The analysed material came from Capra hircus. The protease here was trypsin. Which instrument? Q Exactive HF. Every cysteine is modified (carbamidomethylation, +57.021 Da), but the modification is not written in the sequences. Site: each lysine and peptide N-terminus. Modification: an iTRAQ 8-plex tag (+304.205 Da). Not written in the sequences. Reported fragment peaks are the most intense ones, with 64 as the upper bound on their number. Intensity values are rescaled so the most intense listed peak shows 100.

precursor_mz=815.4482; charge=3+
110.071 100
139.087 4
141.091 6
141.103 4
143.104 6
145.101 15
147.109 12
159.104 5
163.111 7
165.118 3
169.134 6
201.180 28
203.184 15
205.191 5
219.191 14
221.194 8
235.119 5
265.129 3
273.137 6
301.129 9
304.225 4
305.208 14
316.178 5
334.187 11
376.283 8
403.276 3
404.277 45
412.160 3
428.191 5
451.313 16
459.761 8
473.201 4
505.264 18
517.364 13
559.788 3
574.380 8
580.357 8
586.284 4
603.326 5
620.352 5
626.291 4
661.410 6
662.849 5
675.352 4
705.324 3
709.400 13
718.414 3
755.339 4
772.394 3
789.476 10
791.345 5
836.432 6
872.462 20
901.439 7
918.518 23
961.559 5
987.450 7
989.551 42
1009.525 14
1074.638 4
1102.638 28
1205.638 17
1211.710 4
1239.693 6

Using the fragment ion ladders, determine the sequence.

A neutral mass of 2443.323 Da follows from the precursor at m/z 815.4482 with charge 3+.

y series (read from the C-terminus; start 19.018, water plus a proton):
y1 451.313: +432.295 = K(+304.21)
y2 580.357: +129.044 = E
y3 709.400: +129.043 = E
y4 872.462: +163.062 = Y
y5 1009.525: +137.063 = H
y7 1205.638: +196.113 = a gap that fits P + V (order open)
Last y -> MH+ (whole peptide): 1238.69 = a stretch of undetermined residues

b ladder, starting at 1.007 for a proton, read from the N-terminus:
b1 404.277: +403.270 = V with the terminal +304.21
b2 517.364: +113.087 = L/I
b3 574.380: +57.016 = G
b4 661.410: +87.030 = S
b5 789.476: +128.066 = Q
b6 918.518: +129.042 = E
b7 989.551: +71.033 = A
b8 1102.638: +113.087 = L/I
b9 1239.693: +137.055 = H

What the steps support is VLGSQEALH{196.113}HYEEK; they leave the rest open. L is written for L/I.

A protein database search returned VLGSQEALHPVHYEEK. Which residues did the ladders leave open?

The gap of 196.113 is PV, calculated 196.121.
The peptide's calculated mass is 2443.332 Da.

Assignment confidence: 99%
Peaks accounted for: 110.071 = immonium H, 235.119 = HP internal, 301.129 = HY internal, 334.187 = HPV internal, 376.283 = a1, 404.277 = b1, 451.313 = y1, 505.264 = y5^2, 517.364 = b2, 574.380 = b3, 580.357 = y2, 603.326 = y7^2, 620.352 = b9^2, 626.291 = PVHYE internal, 661.410 = b4, 662.849 = y8-18^2, 709.400 = y3, 718.414 = b11^2, 789.476 = b5, 872.462 = y4, 918.518 = b6, 961.559 = a7, 989.551 = b7, 1009.525 = y5, 1074.638 = a8, 1102.638 = b8, 1205.638 = y7, 1239.693 = b9